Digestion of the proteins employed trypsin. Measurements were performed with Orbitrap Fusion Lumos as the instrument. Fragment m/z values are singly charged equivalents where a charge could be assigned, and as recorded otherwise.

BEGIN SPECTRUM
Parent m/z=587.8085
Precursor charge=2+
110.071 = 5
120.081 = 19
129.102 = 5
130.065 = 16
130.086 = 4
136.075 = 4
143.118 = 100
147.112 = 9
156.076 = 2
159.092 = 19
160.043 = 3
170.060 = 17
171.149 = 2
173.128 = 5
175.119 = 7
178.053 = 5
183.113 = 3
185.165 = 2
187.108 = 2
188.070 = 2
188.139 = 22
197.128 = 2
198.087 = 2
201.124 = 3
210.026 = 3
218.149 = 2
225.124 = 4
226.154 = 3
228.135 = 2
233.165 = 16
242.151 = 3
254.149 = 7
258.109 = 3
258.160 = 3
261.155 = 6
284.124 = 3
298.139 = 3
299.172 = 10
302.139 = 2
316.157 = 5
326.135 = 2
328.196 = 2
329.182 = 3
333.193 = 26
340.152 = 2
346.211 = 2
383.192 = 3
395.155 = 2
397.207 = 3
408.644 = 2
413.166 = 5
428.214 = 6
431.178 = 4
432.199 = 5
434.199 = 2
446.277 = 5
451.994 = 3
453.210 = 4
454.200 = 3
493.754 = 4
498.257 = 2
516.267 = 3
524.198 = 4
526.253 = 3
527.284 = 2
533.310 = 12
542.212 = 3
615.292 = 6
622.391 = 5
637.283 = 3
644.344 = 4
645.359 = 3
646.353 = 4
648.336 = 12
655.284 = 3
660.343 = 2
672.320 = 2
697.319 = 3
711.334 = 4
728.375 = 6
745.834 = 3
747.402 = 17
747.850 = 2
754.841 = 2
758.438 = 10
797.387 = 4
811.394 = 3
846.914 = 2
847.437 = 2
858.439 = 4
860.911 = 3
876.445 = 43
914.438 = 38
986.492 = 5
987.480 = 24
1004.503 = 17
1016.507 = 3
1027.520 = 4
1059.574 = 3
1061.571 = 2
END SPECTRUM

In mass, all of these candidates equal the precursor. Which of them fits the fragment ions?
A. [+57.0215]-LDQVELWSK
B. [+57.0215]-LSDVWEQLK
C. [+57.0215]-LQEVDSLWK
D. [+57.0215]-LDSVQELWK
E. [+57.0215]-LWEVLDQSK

C

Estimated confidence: 90%
Ion assignments:
147.11	y1
333.19	y2
446.28	y3
533.31	y4
648.34	y5
747.40	y6
876.45	y7
1004.50	y8
299.17	b2
428.21	b3
527.28	b4
129.10	y1-H2O
130.09	y1-NH3
316.16	y5-NH3²⁺
858.44	y7-H2O
986.49	y8-H2O
987.48	y8-NH3
493.75	y8-H2O²⁺
711.33	b6-H2O
143.12	a1
173.13	int SL-CO
183.11	int SL-H2O
201.12	int SL
258.11	int QE
431.18	int EVDS
159.09	W immonium